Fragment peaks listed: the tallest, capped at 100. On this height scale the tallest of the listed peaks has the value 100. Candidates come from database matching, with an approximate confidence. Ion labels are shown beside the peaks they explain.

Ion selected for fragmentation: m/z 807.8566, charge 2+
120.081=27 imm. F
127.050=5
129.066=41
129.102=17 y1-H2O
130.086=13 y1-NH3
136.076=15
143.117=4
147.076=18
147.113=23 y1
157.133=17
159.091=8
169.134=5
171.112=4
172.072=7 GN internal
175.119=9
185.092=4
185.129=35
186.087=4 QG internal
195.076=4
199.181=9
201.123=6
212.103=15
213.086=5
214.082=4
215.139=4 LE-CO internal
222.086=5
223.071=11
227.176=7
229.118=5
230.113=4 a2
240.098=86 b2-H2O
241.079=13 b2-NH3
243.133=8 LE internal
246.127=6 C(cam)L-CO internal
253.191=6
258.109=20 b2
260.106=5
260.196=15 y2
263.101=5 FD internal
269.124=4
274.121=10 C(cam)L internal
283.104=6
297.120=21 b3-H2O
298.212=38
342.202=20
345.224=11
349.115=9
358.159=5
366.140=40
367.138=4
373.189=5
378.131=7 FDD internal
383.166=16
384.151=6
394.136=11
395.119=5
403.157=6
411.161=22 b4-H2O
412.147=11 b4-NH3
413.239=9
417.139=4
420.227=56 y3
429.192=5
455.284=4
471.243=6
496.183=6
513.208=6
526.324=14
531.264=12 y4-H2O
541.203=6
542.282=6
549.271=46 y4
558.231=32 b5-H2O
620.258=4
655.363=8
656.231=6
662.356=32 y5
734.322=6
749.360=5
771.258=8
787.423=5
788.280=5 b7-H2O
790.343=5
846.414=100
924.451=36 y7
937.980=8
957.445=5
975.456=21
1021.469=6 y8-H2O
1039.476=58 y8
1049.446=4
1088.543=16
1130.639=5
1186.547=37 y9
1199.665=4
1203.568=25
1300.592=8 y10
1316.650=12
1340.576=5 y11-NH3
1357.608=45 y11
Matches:
1) EQGNFDDFLEC(cam)LK (confidence 0.99)
PTMs: carbamidomethylation on C11
Molecular formula: C70H103N17O25S
Bonds covered: 10 of 12
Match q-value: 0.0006
Protein: Myosin light chain alkali (PSYICH_LOCUS12988, A0A9P0GK47)
Residues: 79-91
Neutral mass: 1613.699 Da
Order not shown by the fragments: E1-Q2, D7-F8
Probable second peptide in the scan: AILLDLEPGTMDAVR (2+, m/z 807.43): y1 175.119, b2 185.129, b3 298.212, y3 345.224, b5 526.324, y7 749.360, y8 846.414, y9 975.456, y10 1088.543, y11 1203.568, y12 1316.650

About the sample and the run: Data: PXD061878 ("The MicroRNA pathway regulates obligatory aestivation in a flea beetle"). Sample from Psylliodes chrysocephalus. Conditions of this sample: material: whole body, adult females (pool of 4). Protease for the digest: trypsin. Acquisition: HCD on Q Exactive.